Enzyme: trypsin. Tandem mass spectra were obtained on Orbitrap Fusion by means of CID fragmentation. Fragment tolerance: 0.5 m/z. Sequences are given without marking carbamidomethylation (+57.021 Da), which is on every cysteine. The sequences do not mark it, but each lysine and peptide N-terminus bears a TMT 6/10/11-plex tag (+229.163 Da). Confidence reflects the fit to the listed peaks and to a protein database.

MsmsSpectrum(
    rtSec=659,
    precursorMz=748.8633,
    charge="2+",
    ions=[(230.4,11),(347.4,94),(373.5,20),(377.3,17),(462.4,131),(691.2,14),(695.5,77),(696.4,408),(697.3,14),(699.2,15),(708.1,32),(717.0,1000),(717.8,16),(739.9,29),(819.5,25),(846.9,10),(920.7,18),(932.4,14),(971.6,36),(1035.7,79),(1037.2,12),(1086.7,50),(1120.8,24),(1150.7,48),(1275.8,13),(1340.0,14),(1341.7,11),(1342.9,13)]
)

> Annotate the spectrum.
347.4  y3
377.3  b1
462.4  y4
739.9  precursor-H2O++
819.5  b5
920.7  b6
1035.7  b7
1120.8  y10
1150.7  b8

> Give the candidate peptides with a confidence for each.
1. M[Oxidation]NSLQTDDTAR 99%